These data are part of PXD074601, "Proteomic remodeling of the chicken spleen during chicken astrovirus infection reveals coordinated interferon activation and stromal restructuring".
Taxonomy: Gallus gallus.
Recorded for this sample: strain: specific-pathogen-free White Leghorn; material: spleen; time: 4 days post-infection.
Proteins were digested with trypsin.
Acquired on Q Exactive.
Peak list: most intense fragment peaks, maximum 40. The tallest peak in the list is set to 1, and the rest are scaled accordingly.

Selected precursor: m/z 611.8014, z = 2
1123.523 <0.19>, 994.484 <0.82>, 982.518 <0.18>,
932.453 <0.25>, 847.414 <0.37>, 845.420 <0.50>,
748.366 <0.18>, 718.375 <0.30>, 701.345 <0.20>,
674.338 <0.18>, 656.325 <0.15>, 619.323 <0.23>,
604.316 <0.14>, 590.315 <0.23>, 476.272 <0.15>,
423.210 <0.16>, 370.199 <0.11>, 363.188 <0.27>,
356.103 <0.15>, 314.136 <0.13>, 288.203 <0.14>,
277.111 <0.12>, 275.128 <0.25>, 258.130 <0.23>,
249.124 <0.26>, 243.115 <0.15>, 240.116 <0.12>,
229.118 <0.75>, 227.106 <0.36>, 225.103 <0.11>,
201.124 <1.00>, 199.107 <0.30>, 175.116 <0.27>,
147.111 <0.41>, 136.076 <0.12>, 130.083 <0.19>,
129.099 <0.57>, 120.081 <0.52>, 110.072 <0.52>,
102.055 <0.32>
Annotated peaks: y1 at 147.11; y3 at 363.19; y4 at 476.27; y5 at 590.32; y6 at 718.38; y7 at 847.41; y8 at 994.48; y9 at 1123.52; b2 at 229.12; y6-NH3 at 701.35; a2 at 201.12; immonium E at 102.06; immonium F at 120.08
Candidates, best first:
  VEFEQNLSEK (prob. 0.99)
Modifications: none
Calculated mass: 1221.5877 Da
Bonds covered: 8 of 9
Precursor neutral mass: 1221.588 Da
Probably mixed in: HHLGASAPESPEMEALR (3+, m/z 611.30): b2 at 275.13; y2 at 288.20; y5 at 619.32; b7 at 674.34; y6 at 748.37; y7 at 845.42; y8 at 932.45